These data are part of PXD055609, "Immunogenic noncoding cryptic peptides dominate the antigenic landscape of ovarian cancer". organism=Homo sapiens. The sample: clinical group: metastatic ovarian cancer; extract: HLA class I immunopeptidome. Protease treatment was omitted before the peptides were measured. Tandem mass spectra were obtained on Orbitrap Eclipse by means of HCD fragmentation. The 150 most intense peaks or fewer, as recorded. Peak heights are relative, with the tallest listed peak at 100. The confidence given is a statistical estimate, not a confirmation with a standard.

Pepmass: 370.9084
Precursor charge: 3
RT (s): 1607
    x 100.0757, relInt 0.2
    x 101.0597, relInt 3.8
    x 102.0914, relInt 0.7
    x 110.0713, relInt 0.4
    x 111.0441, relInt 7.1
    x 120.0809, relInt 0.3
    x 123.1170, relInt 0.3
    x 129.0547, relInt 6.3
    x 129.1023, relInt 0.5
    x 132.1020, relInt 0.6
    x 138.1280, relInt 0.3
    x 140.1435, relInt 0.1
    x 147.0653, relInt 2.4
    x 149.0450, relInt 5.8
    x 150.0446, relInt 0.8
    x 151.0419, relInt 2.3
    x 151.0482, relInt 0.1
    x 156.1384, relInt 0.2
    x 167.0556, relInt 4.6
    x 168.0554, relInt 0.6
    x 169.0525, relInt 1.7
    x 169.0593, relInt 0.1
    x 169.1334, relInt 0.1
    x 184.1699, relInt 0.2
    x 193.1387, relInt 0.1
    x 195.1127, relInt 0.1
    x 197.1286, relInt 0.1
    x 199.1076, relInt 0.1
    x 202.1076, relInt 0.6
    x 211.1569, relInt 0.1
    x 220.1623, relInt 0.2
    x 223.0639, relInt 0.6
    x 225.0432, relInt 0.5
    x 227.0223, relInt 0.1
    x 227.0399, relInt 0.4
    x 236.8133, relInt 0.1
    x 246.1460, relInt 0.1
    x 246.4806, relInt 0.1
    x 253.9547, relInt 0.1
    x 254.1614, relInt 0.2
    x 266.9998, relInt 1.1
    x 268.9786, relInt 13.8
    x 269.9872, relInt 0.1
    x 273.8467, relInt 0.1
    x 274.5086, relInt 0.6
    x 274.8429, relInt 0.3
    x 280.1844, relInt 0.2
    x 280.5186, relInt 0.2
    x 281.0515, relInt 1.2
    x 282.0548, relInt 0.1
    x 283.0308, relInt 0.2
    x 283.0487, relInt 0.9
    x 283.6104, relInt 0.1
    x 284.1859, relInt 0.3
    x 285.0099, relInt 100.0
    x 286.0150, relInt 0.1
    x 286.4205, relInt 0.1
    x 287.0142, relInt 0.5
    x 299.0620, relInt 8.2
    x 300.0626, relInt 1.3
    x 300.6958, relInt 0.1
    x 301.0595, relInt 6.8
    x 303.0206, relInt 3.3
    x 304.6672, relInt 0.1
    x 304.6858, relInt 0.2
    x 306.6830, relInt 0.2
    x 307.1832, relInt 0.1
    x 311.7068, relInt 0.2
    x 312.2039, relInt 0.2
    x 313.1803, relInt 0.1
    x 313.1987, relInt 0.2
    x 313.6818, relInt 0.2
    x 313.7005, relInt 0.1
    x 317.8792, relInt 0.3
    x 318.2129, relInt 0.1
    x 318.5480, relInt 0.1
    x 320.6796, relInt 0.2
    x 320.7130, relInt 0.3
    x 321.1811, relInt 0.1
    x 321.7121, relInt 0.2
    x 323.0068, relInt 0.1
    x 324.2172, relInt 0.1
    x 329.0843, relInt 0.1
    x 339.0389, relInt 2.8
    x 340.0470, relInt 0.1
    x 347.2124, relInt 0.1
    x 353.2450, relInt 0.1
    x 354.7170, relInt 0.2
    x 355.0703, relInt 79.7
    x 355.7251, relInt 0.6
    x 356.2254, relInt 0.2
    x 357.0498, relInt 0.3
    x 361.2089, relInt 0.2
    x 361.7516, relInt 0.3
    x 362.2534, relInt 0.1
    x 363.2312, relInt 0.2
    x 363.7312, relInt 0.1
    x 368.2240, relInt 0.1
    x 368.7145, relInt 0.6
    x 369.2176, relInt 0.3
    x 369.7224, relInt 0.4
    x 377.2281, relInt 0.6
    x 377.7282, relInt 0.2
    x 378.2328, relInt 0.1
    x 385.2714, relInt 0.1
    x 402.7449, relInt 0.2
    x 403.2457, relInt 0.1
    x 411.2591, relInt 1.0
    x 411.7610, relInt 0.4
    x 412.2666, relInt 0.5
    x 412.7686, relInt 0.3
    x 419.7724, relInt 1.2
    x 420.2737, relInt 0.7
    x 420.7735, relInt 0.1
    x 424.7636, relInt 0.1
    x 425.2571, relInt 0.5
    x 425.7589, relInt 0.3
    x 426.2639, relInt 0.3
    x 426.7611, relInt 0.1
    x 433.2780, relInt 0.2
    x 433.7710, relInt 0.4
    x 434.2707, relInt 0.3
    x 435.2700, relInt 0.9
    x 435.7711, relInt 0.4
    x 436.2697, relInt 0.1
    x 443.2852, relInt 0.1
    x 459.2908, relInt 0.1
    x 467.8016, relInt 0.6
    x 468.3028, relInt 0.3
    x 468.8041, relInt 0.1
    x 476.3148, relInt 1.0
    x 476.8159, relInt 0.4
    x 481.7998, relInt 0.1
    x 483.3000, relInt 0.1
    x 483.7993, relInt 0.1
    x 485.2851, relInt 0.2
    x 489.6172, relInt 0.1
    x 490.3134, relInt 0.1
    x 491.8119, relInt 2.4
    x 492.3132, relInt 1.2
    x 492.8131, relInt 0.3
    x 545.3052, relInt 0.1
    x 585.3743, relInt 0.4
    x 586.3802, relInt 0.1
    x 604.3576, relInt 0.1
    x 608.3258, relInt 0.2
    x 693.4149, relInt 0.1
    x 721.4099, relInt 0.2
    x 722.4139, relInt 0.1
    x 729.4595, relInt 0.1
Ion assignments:
ion	m/z
y1 +L	132.1020
y5++	321.7121
y6 +S	729.4595
y7++ +R	443.2852
y8++ +P	491.8119
b5++	313.1987
b6++ +Q	377.2281
b7++ +L	433.7710
b8++ +L	490.3134
y8-NH3++	483.3000
b5-NH3++	304.6858
b6-H2O++	368.2240
b6-NH3++	368.7145
b7-H2O++	424.7636
b7-NH3++	425.2571
b8-NH3++	481.7998
b5++ M+1	313.7005
b6-NH3++ M+1	369.2176
b6++ M+1	377.7282
b6++ M+2	378.2328
b7-NH3++ M+1	425.7589
b7++ M+1	434.2707
y8-NH3++ M+1	483.7993
y8++ M+1	492.3132
y8++ M+2	492.8131
Best candidate: KPRSRQLLL, 60%
Precursor neutral mass: 1109.703 Da